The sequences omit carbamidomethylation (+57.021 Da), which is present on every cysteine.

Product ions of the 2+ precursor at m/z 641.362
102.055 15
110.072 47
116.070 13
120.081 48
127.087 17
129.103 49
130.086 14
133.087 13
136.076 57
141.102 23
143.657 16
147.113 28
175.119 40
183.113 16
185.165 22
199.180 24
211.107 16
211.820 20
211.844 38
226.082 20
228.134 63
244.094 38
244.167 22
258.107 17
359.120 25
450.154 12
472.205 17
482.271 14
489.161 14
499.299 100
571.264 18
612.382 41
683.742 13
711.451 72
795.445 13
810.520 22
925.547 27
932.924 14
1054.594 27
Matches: {"INEDVVIPLNR": "firm, 99%"}
Modifications: none; Matched intensity: 49%; Bonds covered: 7 of 10; Taxon: Cupriavidus necator; Residues the ladder does not order: I1-N2, P8-N10
Peak annotations:
102.055 15 immonium E
110.072 47 unassigned
116.070 13 unassigned
120.081 48 unassigned
127.087 17 unassigned
129.103 49 unassigned
130.086 14 unassigned
133.087 13 unassigned
136.076 57 unassigned
141.102 23 unassigned
143.657 16 unassigned
147.113 28 unassigned
175.119 40 y1+
183.113 16 unassigned
185.165 22 unassigned
199.180 24 unassigned
211.107 16 b2-NH3+
211.820 20 unassigned
211.844 38 unassigned
226.082 20 internal-NE-H2O
228.134 63 b2+
244.094 38 internal-NE
244.167 22 unassigned
258.107 17 unassigned
359.120 25 internal-NED
450.154 12 unassigned
472.205 17 b4+
482.271 14 y4-NH3+
489.161 14 unassigned
499.299 100 y4+
571.264 18 unassigned
612.382 41 y5+
683.742 13 unassigned
711.451 72 y6+
795.445 13 unassigned
810.520 22 y7+
925.547 27 y8+
932.924 14 unassigned
1054.594 27 y9+

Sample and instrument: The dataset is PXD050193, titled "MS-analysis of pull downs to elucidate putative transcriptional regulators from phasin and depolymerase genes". Source species: Cupriavidus necator H16. The sample: strain: Re2058/pCB113 (derived from H16); material: promoter pull-down eluate from crude protein extract; medium: mineral salts medium with canola oil and urea; treatment: promoter DNA pull-down. Digestion protease: trypsin. Mass spectrometer used: Q Exactive HF. The peak lists were processed by MaxQuant, which moves fragments of known charge to their 1+ m/z.